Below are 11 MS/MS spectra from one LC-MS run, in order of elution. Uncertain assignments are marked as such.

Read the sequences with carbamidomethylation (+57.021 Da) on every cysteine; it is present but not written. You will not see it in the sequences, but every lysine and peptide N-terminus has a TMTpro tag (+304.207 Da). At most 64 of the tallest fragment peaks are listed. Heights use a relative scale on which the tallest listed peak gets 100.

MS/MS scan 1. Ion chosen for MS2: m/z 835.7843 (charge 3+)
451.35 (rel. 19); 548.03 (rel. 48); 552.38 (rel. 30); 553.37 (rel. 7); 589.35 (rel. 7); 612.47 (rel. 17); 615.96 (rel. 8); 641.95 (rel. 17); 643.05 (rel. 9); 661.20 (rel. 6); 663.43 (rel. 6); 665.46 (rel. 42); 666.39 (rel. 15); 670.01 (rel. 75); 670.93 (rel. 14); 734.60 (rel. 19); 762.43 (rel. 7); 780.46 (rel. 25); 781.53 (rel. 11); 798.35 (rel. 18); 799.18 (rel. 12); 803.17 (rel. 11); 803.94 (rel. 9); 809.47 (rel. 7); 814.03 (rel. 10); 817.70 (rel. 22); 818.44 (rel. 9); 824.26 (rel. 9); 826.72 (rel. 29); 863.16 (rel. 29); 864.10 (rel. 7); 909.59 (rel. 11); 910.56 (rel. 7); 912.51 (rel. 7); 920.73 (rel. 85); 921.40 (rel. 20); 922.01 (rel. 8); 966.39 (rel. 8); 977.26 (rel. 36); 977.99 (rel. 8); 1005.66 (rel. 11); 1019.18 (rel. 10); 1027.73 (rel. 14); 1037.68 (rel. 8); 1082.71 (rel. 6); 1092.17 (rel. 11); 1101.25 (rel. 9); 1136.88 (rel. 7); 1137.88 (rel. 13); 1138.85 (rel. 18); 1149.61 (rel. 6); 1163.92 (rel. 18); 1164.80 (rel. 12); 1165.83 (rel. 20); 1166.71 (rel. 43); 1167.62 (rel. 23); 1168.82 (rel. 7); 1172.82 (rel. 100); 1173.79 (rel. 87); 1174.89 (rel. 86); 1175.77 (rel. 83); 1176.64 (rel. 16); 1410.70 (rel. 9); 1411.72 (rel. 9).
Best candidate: NQKDEDEQEDLTK selected as M+1, 99%
Monoisotopic mass: 2503.3224 Da
Interpreted peaks: y1 451.35 | b4++ 548.03 | y2 552.38 | y2 isotope 553.37 | b5++ 612.47 | y3 665.46 | y3 isotope 666.39 | b6++ 670.01 | b7++ 734.60 | y4-H2O 762.43 | y4 780.46 | y4 isotope 781.53 | b8++ 798.35 | b9++ 863.16 | y5 909.59 | y5 isotope 910.56 | b10++ 920.73 | b11++ 977.26 | b12++ 1027.73 | y6 1037.68 | y7-NH3 1149.61 | y7 1166.71 | y7 isotope 1167.62 | y9 1410.70 | y9 isotope 1411.72

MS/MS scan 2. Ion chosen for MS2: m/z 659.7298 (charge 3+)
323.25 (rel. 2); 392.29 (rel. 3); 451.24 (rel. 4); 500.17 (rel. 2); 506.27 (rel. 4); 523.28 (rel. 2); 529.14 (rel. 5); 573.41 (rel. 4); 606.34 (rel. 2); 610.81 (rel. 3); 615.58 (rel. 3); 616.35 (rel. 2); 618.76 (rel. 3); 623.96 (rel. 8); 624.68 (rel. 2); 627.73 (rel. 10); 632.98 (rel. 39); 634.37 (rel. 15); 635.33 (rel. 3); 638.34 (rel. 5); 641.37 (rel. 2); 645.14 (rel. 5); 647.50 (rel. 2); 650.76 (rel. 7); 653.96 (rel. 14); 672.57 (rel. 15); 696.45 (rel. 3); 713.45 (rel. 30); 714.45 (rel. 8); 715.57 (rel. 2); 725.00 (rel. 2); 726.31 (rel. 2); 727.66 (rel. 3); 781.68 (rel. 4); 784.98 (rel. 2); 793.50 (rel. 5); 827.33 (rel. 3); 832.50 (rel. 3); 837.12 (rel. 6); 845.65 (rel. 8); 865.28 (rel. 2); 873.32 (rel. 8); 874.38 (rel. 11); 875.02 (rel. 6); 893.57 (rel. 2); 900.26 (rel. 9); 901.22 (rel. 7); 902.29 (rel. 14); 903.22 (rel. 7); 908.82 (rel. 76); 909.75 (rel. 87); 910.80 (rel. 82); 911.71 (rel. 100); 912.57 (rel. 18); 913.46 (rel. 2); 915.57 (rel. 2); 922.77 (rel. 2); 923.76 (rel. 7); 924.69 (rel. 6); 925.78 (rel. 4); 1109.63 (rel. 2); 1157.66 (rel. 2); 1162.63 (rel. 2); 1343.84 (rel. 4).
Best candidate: SNQPTKPSLQLR, 99%
Monoisotopic mass: 1976.1664 Da
Interpreted peaks: b1 392.29 | b2 506.27 | y7++ 573.41 | a3 606.34 | b6++ 632.98 | b3 634.37 | b3 isotope 635.33 | parent-H2O+++ 653.96 | y9++ or b7-H2O++ 672.57 | y6 713.45 | y6 isotope 714.45 | b8++ 725.00 | b9++ 781.68 | y11++ 793.50 | b5 832.50 | b10++ 845.65 | b11++ 902.29 | y9 1343.84

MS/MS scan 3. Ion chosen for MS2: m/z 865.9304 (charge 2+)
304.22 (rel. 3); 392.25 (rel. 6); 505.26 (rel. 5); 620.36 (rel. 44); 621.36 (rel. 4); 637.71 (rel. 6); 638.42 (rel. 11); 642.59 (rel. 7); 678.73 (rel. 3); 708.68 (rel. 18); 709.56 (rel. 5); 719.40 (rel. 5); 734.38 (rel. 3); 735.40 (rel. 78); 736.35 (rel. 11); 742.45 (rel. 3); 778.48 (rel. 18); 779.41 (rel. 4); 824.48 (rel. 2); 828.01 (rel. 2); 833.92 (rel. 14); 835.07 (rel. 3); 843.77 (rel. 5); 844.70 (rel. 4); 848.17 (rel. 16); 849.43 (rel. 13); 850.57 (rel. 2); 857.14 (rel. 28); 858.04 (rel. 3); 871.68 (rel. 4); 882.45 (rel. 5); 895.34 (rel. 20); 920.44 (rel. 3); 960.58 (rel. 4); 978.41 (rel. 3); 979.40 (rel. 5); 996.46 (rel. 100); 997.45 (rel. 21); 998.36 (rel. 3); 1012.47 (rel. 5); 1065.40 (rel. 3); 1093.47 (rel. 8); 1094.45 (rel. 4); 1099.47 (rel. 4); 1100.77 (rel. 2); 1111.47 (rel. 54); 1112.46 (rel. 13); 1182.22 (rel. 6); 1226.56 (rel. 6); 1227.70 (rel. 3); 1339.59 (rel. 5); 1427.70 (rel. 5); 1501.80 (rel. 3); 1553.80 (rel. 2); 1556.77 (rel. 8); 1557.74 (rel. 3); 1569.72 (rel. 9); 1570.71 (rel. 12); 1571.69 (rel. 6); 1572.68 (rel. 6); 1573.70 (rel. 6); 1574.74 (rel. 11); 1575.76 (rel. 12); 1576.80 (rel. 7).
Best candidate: SLDN(+0.98)NYSTLNER, 98%
Monoisotopic mass: 1729.8443 Da
Interpreted peaks: y2 304.22 | b1 392.25 | b2 505.26 | b3 620.36 | b3 isotope 621.36 | y6 719.40 | b4 735.40 | b4 isotope 736.35 | b5 849.43 | b5 isotope 850.57 | parent-H2O++ 857.14 | y7 882.45 | y8-H2O 978.41 | y8-NH3 979.40 | y8 996.46 | y8 isotope 997.45 | b6 1012.47 | y9-H2O 1093.47 | b7 1099.47 | y9 1111.47 | y9 isotope 1112.46 | y10 1226.56 | y10 isotope 1227.70 | y11 1339.59 | b10 1427.70 | b11 1556.77 | b11 isotope 1557.74

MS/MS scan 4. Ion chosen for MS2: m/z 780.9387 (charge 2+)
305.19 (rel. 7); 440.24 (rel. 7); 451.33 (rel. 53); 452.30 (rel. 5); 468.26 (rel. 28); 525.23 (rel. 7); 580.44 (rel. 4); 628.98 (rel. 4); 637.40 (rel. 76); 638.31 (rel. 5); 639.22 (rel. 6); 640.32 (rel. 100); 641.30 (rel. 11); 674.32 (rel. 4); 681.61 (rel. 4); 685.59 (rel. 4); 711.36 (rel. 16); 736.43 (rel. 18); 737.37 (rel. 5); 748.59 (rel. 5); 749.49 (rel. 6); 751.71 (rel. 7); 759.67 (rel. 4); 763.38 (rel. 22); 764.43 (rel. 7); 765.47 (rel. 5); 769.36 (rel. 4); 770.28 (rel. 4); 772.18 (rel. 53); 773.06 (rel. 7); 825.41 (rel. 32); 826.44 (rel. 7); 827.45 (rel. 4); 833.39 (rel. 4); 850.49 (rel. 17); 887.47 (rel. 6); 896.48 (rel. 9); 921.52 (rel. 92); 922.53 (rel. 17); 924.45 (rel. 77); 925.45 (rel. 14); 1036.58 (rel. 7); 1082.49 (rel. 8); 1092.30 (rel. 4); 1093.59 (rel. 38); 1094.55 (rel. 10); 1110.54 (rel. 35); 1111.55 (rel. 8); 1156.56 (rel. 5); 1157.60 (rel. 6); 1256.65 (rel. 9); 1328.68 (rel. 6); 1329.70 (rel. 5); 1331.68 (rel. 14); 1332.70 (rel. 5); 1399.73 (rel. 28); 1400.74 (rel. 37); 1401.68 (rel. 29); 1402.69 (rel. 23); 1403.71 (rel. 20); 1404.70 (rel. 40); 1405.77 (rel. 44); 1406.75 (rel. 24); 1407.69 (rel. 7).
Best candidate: YGN(+0.98)ANVWK, 99%
Monoisotopic mass: 1559.8593 Da
Interpreted peaks: a1 440.24 | y1 451.33 | y1 isotope 452.30 | b1 468.26 | b2 525.23 | y2 637.40 | y2 isotope 638.31 | b3 640.32 | b3 isotope 641.30 | b4 711.36 | y3 736.43 | y3 isotope 737.37 | parent-H2O++ 772.18 | b5 825.41 | b5 isotope 826.44 | y4-NH3 833.39 | y4 850.49 | a6 896.48 | y5 921.52 | y5 isotope 922.53 | b6 924.45 | b6 isotope 925.45 | y6 1036.58 | a7 1082.49 | y7 1093.59 | y7 isotope 1094.55 | b7 1110.54 | b7 isotope 1111.55

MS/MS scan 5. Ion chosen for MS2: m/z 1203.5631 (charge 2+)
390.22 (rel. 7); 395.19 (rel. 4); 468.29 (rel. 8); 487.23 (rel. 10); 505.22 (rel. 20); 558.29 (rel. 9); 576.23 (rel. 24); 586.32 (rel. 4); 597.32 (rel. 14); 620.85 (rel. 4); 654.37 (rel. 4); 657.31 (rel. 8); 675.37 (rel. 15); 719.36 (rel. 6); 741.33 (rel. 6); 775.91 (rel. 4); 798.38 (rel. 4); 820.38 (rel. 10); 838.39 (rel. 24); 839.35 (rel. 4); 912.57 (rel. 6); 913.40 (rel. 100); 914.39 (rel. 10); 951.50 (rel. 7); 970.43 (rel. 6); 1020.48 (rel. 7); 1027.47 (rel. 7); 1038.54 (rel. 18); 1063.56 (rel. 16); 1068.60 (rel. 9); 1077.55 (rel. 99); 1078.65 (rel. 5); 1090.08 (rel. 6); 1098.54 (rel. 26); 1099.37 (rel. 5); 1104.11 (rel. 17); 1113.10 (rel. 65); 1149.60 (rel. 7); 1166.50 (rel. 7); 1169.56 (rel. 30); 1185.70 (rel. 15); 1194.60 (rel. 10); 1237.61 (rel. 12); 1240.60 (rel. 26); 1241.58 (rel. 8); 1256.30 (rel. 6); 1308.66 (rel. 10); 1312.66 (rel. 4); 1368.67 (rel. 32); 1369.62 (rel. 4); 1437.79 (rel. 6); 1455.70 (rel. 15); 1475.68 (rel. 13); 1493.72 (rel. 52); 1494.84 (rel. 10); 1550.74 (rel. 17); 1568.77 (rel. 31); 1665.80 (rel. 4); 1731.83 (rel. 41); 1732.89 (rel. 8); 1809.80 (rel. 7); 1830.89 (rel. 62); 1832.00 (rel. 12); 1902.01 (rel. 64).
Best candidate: YEGSGDGGAAAQSLYVAN(+0.98)HAY, 90%
Monoisotopic mass: 2405.1096 Da
Interpreted peaks: y3 390.22 | b1 468.29 | y4-H2O 487.23 | y4 505.22 | y5-H2O 558.29 | y5 576.23 | b2 597.32 | b3 654.37 | y6-H2O 657.31 | y6 675.37 | b4 741.33 | b5 798.38 | y7-H2O 820.38 | y7 838.39 | y7 isotope 839.35 | b6 913.40 | b6 isotope 914.39 | y8 951.50 | b7 970.43 | y9-H2O 1020.48 | b8 1027.47 | y9 1038.54 | b19++ 1077.55 | b9 1098.54 | b9 isotope 1099.37 | b20++ 1113.10 | y10-NH3 1149.60 | y10 1166.50 | b10 1169.56 | parent-H2O++ 1194.60 | y11 1237.61 | b11 1240.60 | b11 isotope 1241.58 | y12 1308.66 | b12 1368.67 | b12 isotope 1369.62 | b13-H2O 1437.79 | b13 1455.70 | y15-H2O 1475.68 | y15 1493.72 | y15 isotope 1494.84 | b14-H2O 1550.74 | b14 1568.77 | y17 1665.80 | b15 1731.83 | b15 isotope 1732.89 | y19 1809.80 | b16 1830.89 | b16 isotope 1832.00 | b17 1902.01

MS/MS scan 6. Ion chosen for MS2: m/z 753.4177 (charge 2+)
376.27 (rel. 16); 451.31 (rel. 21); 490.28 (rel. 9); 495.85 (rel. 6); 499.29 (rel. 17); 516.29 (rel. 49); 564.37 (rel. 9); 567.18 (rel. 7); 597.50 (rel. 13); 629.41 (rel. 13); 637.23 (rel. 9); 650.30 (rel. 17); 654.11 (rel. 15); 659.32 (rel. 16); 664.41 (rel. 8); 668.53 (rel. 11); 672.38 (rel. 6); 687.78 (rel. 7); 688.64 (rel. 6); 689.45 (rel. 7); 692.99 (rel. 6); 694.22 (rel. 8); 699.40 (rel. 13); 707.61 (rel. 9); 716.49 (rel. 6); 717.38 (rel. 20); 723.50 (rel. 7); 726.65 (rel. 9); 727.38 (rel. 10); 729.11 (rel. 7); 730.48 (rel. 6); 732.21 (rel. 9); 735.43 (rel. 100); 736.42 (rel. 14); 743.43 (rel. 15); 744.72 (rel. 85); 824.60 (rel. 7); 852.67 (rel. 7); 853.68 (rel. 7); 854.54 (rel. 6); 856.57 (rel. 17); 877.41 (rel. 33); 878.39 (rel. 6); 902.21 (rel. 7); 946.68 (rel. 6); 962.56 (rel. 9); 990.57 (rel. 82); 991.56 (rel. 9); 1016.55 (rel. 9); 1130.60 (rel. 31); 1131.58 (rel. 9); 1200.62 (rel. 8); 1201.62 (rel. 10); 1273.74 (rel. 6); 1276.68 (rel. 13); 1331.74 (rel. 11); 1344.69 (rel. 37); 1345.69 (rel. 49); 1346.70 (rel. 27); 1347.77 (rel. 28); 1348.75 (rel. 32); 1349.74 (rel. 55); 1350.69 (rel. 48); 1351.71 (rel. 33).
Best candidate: ANCINIPLMR, 99%
Monoisotopic mass: 1504.8179 Da
Interpreted peaks: b1 376.27 | b2 490.28 | y4-NH3 499.29 | y4 516.29 | y5 629.41 | b3 650.30 | a4 735.43 | y6 743.43 | parent-H2O++ 744.72 | y7 856.57 | b5 877.41 | b5 isotope 878.39 | a6 962.56 | b6 990.57 | b6 isotope 991.56 | y8 1016.55 | y9 1130.60 | y9 isotope 1131.58 | b8 1200.62 | b9 1331.74

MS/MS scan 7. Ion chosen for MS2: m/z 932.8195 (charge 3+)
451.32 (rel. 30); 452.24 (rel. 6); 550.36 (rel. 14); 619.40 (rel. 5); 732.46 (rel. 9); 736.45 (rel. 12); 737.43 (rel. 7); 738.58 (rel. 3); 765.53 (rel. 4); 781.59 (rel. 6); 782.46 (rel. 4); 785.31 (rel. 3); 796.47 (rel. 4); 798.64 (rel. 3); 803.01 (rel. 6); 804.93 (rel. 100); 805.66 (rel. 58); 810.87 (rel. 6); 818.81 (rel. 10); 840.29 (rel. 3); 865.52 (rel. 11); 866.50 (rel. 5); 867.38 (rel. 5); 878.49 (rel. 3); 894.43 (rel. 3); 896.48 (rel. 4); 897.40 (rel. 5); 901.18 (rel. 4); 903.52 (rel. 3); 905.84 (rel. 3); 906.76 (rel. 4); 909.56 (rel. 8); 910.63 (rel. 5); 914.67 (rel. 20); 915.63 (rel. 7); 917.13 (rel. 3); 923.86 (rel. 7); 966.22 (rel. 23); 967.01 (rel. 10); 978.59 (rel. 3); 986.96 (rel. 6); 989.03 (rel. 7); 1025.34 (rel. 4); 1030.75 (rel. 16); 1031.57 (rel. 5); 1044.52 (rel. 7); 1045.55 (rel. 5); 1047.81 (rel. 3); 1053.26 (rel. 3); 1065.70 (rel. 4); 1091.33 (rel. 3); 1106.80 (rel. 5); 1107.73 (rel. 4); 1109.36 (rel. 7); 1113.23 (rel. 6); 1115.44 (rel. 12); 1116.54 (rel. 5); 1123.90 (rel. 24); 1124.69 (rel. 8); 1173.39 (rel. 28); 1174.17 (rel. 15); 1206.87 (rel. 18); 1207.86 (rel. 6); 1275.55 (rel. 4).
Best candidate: NTEFTFACSQAQQLEWVK selected as M+1, 90%
Monoisotopic mass: 2794.4245 Da
Interpreted peaks: y1 451.32 | y1 isotope 452.24 | y2 550.36 | y3 736.45 | b4 796.47 | y4 865.52 | y4 isotope 866.50 | b5 897.40 | b13++ 909.56 | b14++ 966.22 | y5 978.59 | b15++ 1030.75 | b6 1044.52 | b6 isotope 1045.55 | b7 1115.44 | b7 isotope 1116.54 | b16++ 1123.90 | b17++ 1173.39 | b8 1275.55

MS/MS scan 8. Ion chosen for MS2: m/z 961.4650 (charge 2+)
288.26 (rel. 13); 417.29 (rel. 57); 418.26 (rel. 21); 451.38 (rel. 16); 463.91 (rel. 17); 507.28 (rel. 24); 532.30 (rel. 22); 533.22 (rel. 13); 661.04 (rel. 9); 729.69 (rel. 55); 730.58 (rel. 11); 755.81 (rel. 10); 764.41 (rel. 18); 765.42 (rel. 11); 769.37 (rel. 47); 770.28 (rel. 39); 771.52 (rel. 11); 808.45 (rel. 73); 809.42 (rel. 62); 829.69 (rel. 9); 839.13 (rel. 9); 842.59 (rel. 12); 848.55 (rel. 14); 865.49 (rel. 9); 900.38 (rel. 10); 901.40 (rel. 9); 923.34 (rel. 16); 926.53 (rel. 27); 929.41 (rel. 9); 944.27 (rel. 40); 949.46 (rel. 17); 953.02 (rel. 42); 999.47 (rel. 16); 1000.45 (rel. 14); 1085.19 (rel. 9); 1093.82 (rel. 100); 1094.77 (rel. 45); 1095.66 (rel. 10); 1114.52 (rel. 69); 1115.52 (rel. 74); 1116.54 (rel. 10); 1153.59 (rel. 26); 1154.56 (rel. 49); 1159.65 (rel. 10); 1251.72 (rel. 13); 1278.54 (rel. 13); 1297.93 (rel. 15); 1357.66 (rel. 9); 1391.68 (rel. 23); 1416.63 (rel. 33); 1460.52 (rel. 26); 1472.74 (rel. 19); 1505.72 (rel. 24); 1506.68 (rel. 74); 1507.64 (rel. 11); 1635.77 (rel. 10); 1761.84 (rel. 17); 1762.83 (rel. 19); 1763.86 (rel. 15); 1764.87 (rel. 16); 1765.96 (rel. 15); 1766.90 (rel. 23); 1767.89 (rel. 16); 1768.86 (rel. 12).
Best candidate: SDFDMVDYLN(+0.98)ELR, 90%
Monoisotopic mass: 1920.9100 Da
Interpreted peaks: y2 288.26 | y3 417.29 | y3 isotope 418.26 | b2 507.28 | y4 532.30 | b4 769.37 | y6 808.45 | b5 900.38 | y7 923.34 | b6 999.47 | b7 1114.52 | y9 1153.59 | b10 1505.72

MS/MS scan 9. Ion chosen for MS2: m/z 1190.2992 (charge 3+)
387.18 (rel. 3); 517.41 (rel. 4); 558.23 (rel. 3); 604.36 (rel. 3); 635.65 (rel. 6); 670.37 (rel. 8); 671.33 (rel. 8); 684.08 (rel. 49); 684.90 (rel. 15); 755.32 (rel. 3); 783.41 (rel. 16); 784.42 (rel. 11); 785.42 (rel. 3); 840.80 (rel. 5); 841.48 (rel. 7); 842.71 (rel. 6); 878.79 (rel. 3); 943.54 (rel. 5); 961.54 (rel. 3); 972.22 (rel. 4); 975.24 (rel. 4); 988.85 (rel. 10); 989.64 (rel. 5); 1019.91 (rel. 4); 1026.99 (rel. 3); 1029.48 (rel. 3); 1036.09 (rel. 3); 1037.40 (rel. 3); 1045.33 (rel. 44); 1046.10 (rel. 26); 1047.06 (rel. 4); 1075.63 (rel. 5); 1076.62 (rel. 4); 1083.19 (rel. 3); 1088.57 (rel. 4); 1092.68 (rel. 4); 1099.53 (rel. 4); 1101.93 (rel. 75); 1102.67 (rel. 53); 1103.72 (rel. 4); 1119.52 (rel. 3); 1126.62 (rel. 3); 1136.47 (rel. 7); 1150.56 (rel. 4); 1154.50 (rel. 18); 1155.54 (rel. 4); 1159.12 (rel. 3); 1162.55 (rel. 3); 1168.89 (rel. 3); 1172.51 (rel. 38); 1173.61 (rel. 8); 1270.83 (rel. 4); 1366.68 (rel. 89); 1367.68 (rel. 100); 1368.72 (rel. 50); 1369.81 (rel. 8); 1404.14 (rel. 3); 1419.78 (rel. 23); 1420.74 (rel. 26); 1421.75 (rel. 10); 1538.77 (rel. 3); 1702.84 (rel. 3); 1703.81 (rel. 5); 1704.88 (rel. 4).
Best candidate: VISPTGNEAM(+15.99)VPSVCLLIPPPNTEAIDVASR selected as M+1, 75%; alternatively VISPTGN(+0.98)EAM(+15.99)VPSVCLLIPPPNTEAIDVASR, 5%
Deamidation and a 13C precursor both add about 1 Da.
Interpreted peaks (first sequence): b2 517.41 | b3 604.36 | y13++ 684.08 | b6-H2O 841.48 | y9-H2O 943.54 | y9 961.54 | b16++ 988.85 | b17-H2O++ 1036.09 | b17++ 1045.33 | b18-H2O++ 1092.68 | b18++ 1101.93 | b8 1102.67 | b8 isotope 1103.72 | y11-H2O 1154.50 | y11 1172.51 | y13 1366.68 | b11 1419.78 | b11 isotope 1420.74 | b14 1702.84

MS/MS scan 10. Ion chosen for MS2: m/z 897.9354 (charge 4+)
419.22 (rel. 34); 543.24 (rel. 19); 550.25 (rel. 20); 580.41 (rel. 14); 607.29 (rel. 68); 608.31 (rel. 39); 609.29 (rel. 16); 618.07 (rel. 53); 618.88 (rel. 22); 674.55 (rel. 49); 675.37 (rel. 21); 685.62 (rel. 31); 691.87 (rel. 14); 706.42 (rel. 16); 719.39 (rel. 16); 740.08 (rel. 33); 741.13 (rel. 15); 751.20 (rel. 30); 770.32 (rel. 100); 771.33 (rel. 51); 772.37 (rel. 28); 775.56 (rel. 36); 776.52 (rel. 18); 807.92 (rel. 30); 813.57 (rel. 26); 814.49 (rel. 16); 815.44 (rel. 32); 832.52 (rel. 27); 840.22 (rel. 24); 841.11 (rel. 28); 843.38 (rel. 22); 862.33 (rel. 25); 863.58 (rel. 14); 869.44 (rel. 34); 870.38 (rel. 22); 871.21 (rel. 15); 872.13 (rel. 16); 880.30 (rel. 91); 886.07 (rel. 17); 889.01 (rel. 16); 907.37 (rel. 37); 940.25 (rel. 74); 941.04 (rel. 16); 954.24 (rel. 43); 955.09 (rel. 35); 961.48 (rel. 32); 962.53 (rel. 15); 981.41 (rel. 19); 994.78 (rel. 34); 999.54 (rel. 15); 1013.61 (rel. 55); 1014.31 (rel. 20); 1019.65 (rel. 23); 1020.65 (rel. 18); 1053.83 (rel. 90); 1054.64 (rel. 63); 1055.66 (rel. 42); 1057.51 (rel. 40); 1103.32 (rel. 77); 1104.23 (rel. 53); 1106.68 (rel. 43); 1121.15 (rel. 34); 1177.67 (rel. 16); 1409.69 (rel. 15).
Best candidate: VAEDLESEGLMAEEVQAVQQQEVYGMM(+15.99)PR selected as M+2, 70%; alternatively VAEDLESEGLMAEEVQAVQQQEVYGM(+15.99)MPR selected as M+2, 15%; alternatively VAEDLESEGLMAEEVQAVQQQEVYGMMP(+15.99)R selected as M+2, 10%
Localization is not certain.
Interpreted peaks (first sequence): y3 419.22 | y4 550.25 | y5 607.29 | y11++ 691.87 | b4 719.39 | y6 770.32 | y6 isotope 771.33 | b5 832.52 | y14++ 841.11 | y7 869.44 | y7 isotope 870.38 | b15++ 954.24 | b6 961.48 | b6 isotope 962.53 | y8-NH3 981.41 | y17++ 1019.65 | b17++ 1053.83 | b18++ 1103.32 | b8 1177.67 | b23++ 1409.69

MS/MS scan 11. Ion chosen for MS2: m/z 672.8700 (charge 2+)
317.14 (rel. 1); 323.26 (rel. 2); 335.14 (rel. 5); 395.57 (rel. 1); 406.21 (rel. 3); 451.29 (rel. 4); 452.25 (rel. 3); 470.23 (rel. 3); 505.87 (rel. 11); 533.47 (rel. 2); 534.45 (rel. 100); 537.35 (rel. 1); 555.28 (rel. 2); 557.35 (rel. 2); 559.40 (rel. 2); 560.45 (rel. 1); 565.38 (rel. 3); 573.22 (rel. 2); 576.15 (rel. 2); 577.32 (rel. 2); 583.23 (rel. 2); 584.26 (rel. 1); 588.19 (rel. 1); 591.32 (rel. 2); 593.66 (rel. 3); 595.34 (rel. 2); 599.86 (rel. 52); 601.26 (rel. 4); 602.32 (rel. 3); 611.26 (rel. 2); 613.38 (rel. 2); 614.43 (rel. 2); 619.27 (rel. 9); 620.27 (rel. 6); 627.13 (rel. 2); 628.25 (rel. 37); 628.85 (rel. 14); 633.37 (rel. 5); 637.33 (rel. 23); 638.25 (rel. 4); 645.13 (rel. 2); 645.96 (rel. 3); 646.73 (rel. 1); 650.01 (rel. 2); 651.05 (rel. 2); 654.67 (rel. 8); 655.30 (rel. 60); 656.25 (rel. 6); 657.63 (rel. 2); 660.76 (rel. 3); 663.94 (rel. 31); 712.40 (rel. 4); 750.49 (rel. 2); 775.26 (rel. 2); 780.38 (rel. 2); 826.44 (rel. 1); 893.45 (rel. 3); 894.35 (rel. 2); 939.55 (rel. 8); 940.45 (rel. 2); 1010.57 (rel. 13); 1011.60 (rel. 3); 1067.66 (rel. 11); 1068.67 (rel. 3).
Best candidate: FLFGGLAGMGA, 90%
Monoisotopic mass: 1343.7232 Da
Interpreted peaks: y4 335.14 | y5 406.21 | b1 452.25 | b2 565.38 | y8 633.37 | parent-H2O++ 663.94 | b3 712.40 | y9 780.38 | y10 893.45 | b6 939.55 | b6 isotope 940.45 | b7 1010.57 | b7 isotope 1011.60 | b8 1067.66 | b8 isotope 1068.67

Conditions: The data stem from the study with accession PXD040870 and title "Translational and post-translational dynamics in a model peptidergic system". Sampled organism(s): Rattus norvegicus. Recorded for this sample: strain: Sprague Dawley; material: supraoptic nucleus (neuronal cell bodies); group: treatments mixed within TMT plex: control and 48 h water deprivation; fraction: 12. Cleavage enzyme: trypsin. Acquired on Orbitrap Fusion Lumos with CID. MS2 resolution: low (0.5 m/z tolerance).